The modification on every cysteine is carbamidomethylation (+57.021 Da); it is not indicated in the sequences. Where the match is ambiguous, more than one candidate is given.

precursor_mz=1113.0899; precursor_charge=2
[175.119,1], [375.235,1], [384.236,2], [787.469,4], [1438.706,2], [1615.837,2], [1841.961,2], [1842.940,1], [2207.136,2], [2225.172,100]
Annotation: 175.119 is y(1), 375.235 is y(3), 787.469 is y(7), 1615.837 is y(15), 1841.961 is y(17), 384.236 is b(3), 1438.706 is b(13), 2225.172 is parent
Potential peptides:
1. INRPEALNAMNVDVIAELSR | 0.90
Calculated monoisotopic mass: 2224.1634 Da
Bonds covered: 5 of 19
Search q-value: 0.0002
Protein match: 3-hydroxybutyryl-CoA dehydratase (NVIE_008340, A0A060HPB6)
Location: 20-39
Stretches of unproven order: I1-R3, P4-E5, A6-D13, V14-E17, L18-S19

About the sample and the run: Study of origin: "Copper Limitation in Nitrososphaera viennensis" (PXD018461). The sample is from Nitrososphaera viennensis EN76. The sample: strain: EN76; material: cells; treatment: copper limitation (TETA chelator); time: 13 days; extract: TRIzol protein extract. The protease used was trypsin. The spectra were recorded on Q Exactive Plus. Fragment m/z values are singly charged equivalents where a charge could be assigned, and as recorded otherwise.